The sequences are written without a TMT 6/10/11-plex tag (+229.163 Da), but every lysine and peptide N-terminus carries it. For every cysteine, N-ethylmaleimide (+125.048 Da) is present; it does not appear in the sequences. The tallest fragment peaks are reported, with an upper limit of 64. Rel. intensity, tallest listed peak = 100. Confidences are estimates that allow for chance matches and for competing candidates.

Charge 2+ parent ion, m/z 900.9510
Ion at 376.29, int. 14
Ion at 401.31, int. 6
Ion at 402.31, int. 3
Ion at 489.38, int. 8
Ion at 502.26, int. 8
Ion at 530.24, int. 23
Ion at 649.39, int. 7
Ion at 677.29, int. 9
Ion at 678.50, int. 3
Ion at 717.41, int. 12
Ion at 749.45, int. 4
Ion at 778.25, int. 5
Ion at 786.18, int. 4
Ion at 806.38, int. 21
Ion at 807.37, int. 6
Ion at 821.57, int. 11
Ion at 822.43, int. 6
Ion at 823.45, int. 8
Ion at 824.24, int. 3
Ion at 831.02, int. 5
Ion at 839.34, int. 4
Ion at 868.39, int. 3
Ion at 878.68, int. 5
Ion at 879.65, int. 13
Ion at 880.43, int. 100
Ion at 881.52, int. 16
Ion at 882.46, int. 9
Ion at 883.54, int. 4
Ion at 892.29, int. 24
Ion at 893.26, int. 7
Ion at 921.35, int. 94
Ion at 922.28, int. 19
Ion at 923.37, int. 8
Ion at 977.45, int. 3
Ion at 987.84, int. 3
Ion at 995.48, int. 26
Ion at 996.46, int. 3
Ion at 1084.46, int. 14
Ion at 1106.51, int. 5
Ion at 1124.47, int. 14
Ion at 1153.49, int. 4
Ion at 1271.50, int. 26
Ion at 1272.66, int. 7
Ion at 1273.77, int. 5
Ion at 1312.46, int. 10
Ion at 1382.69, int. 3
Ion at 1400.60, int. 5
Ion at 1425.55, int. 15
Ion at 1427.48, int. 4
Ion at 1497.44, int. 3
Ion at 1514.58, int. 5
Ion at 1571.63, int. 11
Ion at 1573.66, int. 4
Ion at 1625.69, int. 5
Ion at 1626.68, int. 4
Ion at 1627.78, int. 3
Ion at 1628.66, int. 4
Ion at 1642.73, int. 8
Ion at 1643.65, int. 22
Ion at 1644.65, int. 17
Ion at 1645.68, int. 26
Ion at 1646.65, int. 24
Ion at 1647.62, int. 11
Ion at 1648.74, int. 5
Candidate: GNEFEDYCLK, probability 99%
PTMs: only the fixed ones
Molecular formula: C75[13C]8H123N15[15N]2O25S
Bond coverage: 9 of 9
Protein: Probable ATP-dependent RNA helicase DDX6 (Ddx6, P54823)
Position in protein: 95-104
Protein's organism: Mus musculus
Neutral mass: 1799.887 Da
Fragment annotation:
y1: 376.29
b2: 401.31
y2: 489.38
a3: 502.26
b3: 530.24
a4: 649.39
b4: 677.29
y3: 717.41
b5: 806.38
b5+i: 807.37
y4: 880.43
y4+i: 881.52
b6: 921.35
b6+i: 922.28
y5-H2O: 977.45
y5: 995.48
y5+i: 996.46
b7: 1084.46
y6-H2O: 1106.51
y6: 1124.47
y7: 1271.50
y7+i: 1272.66
b8: 1312.46
y8-H2O: 1382.69
y8: 1400.60
b9: 1425.55
y9: 1514.58

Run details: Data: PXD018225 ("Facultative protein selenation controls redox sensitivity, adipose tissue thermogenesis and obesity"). Sample species: Mus musculus. The proteins were cleaved with trypsin. Instrument = LTQ Orbitrap Velos; fragmentation = CID. Low-resolution MS/MS; allow 0.5 m/z on fragment masses.